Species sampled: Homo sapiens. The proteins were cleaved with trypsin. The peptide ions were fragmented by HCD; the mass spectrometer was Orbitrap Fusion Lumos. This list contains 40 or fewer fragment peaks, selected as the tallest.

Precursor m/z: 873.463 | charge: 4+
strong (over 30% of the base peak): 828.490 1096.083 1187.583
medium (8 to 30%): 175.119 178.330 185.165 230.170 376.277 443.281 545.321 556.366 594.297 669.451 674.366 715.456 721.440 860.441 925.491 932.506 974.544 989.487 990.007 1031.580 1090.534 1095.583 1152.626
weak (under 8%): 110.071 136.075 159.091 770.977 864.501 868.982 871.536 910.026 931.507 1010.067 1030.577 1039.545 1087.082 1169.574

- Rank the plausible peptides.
  IVEAANK[TMT6plex]K[TMT6plex]EVDYEAGDIPTEWEAWIR (0.99)

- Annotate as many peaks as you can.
  175.119 y1, 545.321 y4, 674.366 y5, 860.441 y6, 989.487 y7, 1090.534 y8, 1187.583 y9, 594.297 y9²⁺, 721.440 b9²⁺, 770.977 b10²⁺, 828.490 b11²⁺, 910.026 b12²⁺, 974.544 b13²⁺, 1010.067 b14²⁺, 1096.083 b16²⁺, 1152.626 b17²⁺, 1169.574 y9-H2O, 1087.082 b16-H2O²⁺, 185.165 a2, 136.075 imm. Y, 159.091 imm. W, 230.170 tag ion